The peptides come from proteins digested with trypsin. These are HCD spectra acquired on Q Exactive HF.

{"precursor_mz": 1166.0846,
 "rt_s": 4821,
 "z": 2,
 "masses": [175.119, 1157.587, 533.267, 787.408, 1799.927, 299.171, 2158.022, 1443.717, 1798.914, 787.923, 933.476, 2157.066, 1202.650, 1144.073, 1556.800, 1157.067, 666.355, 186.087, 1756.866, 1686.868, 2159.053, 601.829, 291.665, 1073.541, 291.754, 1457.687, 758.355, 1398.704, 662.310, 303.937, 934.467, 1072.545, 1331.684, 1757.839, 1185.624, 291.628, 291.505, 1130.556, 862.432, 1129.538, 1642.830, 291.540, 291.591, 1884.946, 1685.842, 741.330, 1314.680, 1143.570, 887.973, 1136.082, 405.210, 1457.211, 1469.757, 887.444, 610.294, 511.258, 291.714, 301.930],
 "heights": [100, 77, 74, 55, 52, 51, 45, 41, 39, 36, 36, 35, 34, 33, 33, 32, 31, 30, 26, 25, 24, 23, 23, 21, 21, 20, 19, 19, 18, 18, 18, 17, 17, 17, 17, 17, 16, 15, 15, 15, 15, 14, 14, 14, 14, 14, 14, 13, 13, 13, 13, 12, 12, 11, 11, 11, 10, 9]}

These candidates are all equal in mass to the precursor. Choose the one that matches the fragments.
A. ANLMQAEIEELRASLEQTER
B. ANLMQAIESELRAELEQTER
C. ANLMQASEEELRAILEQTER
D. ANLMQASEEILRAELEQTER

Option A, ANLMQAEIEELRASLEQTER. Matched b and y ion counts: 23 for A, 12 for B, 13 for C and 12 for D.

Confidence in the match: near certain
Assignments:
mz,ion
175.12,y1
1157.59,precursor-NH3²⁺
533.27,y4
787.41,y13²⁺
1799.93,b16 isotope
299.17,b3
1443.72,y12-NH3
1798.91,b16
933.48,y8
2157.07,b19
1202.65,y10
1556.80,b14
1157.07,precursor-H2O²⁺
666.36,y11²⁺
186.09,b2
1756.87,y15-NH3
601.83,y10²⁺
1073.54,y18²⁺
758.36,b7
1398.70,b12
662.31,y5
1072.55,y9-NH3
1331.68,y11
1185.62,y10-NH3
1130.56,y19²⁺
862.43,y7
1129.54,b10
1884.95,y16-NH3
1685.84,y14-NH3
741.33,b7-NH3
1314.68,y11-NH3
405.21,y3
1469.76,b13
887.44,y15²⁺